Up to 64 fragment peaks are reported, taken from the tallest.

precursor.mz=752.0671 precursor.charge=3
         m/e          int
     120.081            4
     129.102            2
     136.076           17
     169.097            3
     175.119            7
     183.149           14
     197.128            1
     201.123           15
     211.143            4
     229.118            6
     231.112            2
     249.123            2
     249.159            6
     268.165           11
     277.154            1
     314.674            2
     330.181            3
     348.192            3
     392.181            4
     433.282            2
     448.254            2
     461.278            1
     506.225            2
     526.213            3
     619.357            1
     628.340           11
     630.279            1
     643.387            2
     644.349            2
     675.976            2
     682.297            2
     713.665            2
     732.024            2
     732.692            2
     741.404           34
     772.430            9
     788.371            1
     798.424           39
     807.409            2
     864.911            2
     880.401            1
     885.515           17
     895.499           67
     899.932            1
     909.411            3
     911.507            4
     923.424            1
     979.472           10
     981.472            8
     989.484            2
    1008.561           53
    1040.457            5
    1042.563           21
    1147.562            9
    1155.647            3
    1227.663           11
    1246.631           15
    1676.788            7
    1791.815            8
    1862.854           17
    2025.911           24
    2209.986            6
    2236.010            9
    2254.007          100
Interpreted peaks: {"y10+": 1008.561, "y8+": 798.424, "y7+": 741.404, "b13+": 1246.631, "internal-VPA": 268.165, "b10+": 979.472, "b12+": 1147.562, "y1+": 175.119, "y9+": 911.507, "imm(F)": 120.081, "y6+": 644.349, "b9+": 880.401}
Best match: AS[+27.9949]PSPTDPVVPAVPIGPPPAGFR (prob. 15%); alternatively ASPS[+27.9949]PTDPVVPAVPIGPPPAGFR (prob. 15%); alternatively ASPSPT[+27.9949]DPVVPAVPIGPPPAGFR (prob. 10%); alternatively something else (prob. 60%)
Measured neutral mass: 2253.179 Da

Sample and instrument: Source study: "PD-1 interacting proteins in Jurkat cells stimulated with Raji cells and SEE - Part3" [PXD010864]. The analysed material came from Homo sapiens. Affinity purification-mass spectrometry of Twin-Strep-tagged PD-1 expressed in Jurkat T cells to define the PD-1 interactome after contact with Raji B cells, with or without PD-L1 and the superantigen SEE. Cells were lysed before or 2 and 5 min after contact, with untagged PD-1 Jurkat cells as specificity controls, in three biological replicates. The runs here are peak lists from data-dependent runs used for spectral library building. Sample conditions: strain: Jurkat T cells with Raji B cells; material: cell lysate; extract: Strep-Tactin affinity purification of PD-1 complexes. Protease: trypsin. Source instrument: Orbitrap Fusion Lumos. Fragment peaks have been charge-reduced to 1+ wherever their charge could be determined.